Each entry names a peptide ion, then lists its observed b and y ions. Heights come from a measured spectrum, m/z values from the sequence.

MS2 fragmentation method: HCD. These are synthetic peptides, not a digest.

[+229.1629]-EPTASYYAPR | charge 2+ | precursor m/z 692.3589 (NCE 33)
175.1190 8 y1
272.1717 12 y2
343.2088 5 y3
359.2128 100 b1
456.2656 2 b2
506.2722 3 y4
513.2562 3 y9++
557.3132 3 b3
628.3503 6 b4
669.3355 3 y5
715.3824 10 b5
756.3675 4 y6
827.4046 4 y7
878.4457 13 b6
928.4523 3 y8
1025.5051 53 y9
1041.5090 9 b7
1112.5461 10 b8
1209.5989 2 b9

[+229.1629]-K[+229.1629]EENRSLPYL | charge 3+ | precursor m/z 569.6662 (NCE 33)
132.1019 67 y1
358.7390 33 b2++
392.2180 100 y3
423.2603 67 b3++
601.8483 33 b6++
658.3903 100 b7++
788.4484 67 b9++

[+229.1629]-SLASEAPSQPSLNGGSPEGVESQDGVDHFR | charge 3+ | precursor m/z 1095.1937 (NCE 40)
175.1190 23 y1
317.2022 22 b1
322.1874 9 y2
430.2863 21 b2
459.2463 78 y3
501.3234 36 b3
574.2732 6 y4
588.3555 28 b4
717.3980 100 b5
730.3631 46 y6
788.4351 93 b6
845.3900 6 y7
885.4879 4 b7
972.5200 10 b8
1060.4806 14 y9
1100.5785 15 b9
1189.5232 10 y10
1345.6132 10 y12
1474.6558 3 y13
1571.7085 8 y14

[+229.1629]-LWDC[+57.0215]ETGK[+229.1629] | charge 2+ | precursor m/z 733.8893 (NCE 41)
343.2543 100 b1
376.2757 30 y1
433.2972 51 y2
529.3336 22 b2
534.3448 52 y3
644.3605 93 b3
663.3875 18 y4
804.3912 16 b4
823.4181 67 y5
933.4338 25 b5
938.4451 36 y6
1034.4814 8 b6
1091.5029 8 b7
1124.5244 36 y7

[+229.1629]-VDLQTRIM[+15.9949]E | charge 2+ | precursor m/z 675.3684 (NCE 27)
329.2386 25 b1
444.2656 100 b2
471.7821 25 b6++
601.8419 50 b8++
685.4082 25 b4
906.4713 75 y7
1021.4983 50 y8

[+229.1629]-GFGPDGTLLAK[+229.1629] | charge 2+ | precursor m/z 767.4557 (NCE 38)
287.1917 41 b1
376.2757 91 y1
434.2601 40 b2
447.3128 55 y2
491.2816 35 b3
560.3969 32 y3
673.4810 17 y4
703.3613 100 b5
760.3827 13 b6
774.5287 7 y5
831.5501 67 y6
861.4304 29 b7
974.5145 29 b8
1043.6299 17 y8
1087.5985 21 b9
1100.6512 20 y9
1158.6356 13 b10
1247.7197 7 y10

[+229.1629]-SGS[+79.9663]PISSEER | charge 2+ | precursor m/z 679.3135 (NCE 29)
175.1190 23 y1
304.1616 45 y2
317.2022 7 b1
374.2237 6 b2
433.2041 3 y3
520.2361 8 y4
541.2220 17 b3
607.2682 14 y5
751.3589 12 b5
817.4050 100 y7
1054.4656 8 b8
1183.5082 4 b9

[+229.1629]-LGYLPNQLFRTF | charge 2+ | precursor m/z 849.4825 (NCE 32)
166.0863 2 y1
267.1339 5 y2
343.2543 45 b1
400.2757 19 b2
423.2350 5 y3
563.3391 60 b3
570.3035 7 y4
676.4232 100 b4
683.3875 6 y5
716.4191 51 b10++
766.9430 25 b11++
773.4759 2 b5
811.4461 5 y6
887.5188 12 b6
925.4890 5 y7
1015.5774 22 b7
1022.5418 87 y8
1128.6615 17 b8
1135.6259 25 y9
1275.7299 9 b9
1298.6892 13 y10
1355.7107 65 y11

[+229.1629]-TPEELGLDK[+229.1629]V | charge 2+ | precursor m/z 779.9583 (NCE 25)
331.2179 100 b1
475.3441 75 y2
557.3132 9 b3
590.3711 8 y3
614.8530 16 y9++
686.3558 13 b4
703.4551 3 y4
721.4188 23 b9++
760.4766 16 y5
799.4399 10 b5
856.4614 3 b6
873.5607 11 y6
969.5454 3 b7
1002.6033 9 y7
1084.5724 33 b8
1228.6986 50 y9

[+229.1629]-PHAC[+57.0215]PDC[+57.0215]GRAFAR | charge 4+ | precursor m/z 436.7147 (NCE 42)
175.1190 62 y1
232.6446 94 b2++
246.1561 9 y2
268.1631 9 b3++
327.2230 12 b1
339.1957 6 y6++
348.1785 9 b4++
393.2245 14 y3
419.2111 75 y7++
464.2819 100 b2
476.7245 17 y8++
525.2509 42 y9++
535.3190 23 b3
605.2662 7 y10++
640.7848 7 y11++
695.3497 5 b4

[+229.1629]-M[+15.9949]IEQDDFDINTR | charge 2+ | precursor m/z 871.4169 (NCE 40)
175.1190 48 y1
276.1666 13 y2
377.2056 10 b1
390.2096 11 y3
490.2897 5 b2
503.2936 100 y4
618.3206 6 y5
619.3323 4 b3
747.3909 5 b4
765.3890 46 y6
880.4159 29 y7
977.4447 4 b6
995.4429 5 y8
1123.5015 7 y9
1124.5132 2 b7
1252.5441 7 y10
1365.6281 7 y11

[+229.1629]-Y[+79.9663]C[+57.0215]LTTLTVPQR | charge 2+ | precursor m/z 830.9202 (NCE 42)
175.1190 100 y1
303.1775 7 y2
400.2303 52 y3
473.1999 21 b1
499.2987 15 y4
600.3464 10 y5
633.2305 20 b2
713.4304 7 y6
746.3146 13 b3
814.4781 5 y7
847.3622 8 b4
915.5258 7 y8
948.4099 6 b5
1028.6099 5 y9
1188.6405 8 y10

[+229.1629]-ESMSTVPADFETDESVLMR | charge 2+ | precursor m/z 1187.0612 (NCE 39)
175.1190 34 y1
306.1594 7 y2
359.2128 48 b1
419.2435 10 y3
446.2448 43 b2
518.3119 6 y4
577.2853 30 b3
605.3439 29 y5
664.3173 50 b4
734.3865 79 y6
765.3651 100 b5
849.4135 5 y7
864.4334 68 b6
950.4612 19 y8
1032.5233 5 b8
1079.5038 5 y9
1147.5503 16 b9
1226.5721 55 y10
1341.5991 5 y11
1412.6362 4 y12
1423.6613 4 b11
1509.6890 55 y13
1608.7574 7 y14
1796.8372 3 y16